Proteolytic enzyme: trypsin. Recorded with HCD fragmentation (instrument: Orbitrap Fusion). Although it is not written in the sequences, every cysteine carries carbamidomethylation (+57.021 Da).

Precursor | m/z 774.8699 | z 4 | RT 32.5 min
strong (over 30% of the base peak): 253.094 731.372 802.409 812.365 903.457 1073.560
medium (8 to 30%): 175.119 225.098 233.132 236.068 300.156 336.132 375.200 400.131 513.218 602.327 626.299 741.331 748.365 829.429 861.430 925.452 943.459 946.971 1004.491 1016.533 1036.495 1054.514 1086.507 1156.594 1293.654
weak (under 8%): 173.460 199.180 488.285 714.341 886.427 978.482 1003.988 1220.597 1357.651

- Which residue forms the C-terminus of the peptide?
  Arginine (R)

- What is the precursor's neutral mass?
  3095.450 Da, the result of (m/z minus 1.00728) times 4.

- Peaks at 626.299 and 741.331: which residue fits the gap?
  Gap 115.032: aspartate (D), residue mass 115.027.

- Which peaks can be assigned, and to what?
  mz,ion
175.119,y1 +R
375.200,y3 +AE
488.285,y4 +I
602.327,y5 +N
731.372,y6 +E
802.409,y7 +A
903.457,y8 +T
1016.533,y9 +I
1073.560,y10 +G
1220.597,y11 +M[+15.9949]
1357.651,y12 +H
861.430,y15^2 +HNI
978.482,y17^2 +AY
1086.507,y19^2 +TD
253.094,b2 +DH
400.131,b3 +M[+15.9949]
513.218,b4 +I
626.299,b5 +L
741.331,b6 +D
812.365,b7 +A
925.452,b8 +L
714.341,y6-NH3
886.427,y8-NH3
1156.594,y11-CH4SO
1293.654,y12-CH4SO
829.429,y15-CH4SO^2
1054.514,y19-CH4SO^2
336.132,b3-CH4SO
748.365,b7-CH4SO
225.098,a2
300.156,internal LDA

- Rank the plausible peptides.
  DHM[+15.9949]ILDALTDAYHNIHM[+15.9949]GITAENIAER - 0.99

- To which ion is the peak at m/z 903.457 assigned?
  The ion y8 accounts for m/z 903.457: the last 8 residues (TAENIAER), charge 1+.

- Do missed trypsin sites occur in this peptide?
  None were missed.